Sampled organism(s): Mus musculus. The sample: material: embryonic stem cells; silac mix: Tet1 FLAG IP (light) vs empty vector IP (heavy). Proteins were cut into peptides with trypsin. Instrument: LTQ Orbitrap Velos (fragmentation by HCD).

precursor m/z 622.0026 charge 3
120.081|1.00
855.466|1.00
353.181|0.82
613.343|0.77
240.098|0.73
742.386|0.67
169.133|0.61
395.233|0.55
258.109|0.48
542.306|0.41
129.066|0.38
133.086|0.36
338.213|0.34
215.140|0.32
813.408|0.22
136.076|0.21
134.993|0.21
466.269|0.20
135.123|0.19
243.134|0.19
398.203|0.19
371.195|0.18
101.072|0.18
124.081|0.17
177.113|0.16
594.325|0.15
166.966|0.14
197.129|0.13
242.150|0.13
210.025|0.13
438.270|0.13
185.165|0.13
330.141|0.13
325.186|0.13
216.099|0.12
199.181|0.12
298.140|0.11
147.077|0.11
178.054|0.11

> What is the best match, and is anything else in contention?
  EQLLQSNPVLEAFGNAK(+6.02) | very high, 99%

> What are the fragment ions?
101.072 -> immonium Q, 120.081 -> immonium F, 135.123 -> y1-18, 169.133 -> int PV-28, 197.129 -> int PV, 215.140 -> int LE-28, 216.099 -> int QS, 240.098 -> b2-18, 242.150 -> int QL, 243.134 -> int LE, 258.109 -> b2, 330.141 -> int QSN, 338.213 -> y3, 353.181 -> b3-18, 371.195 -> b3, 395.233 -> y4, 398.203 -> int SNPV, 466.269 -> b4-18, 542.306 -> y5, 594.325 -> b5-18, 613.343 -> y6, 742.386 -> y7, 813.408 -> b7, 855.466 -> y8

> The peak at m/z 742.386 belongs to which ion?
Peak at m/z 742.386, assigned y7: the last 7 residues (EAFGNAK), charge 1+.

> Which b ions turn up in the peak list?
b2, b3 and b7.

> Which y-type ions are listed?
y3, y4, y5, y6, y7 and y8.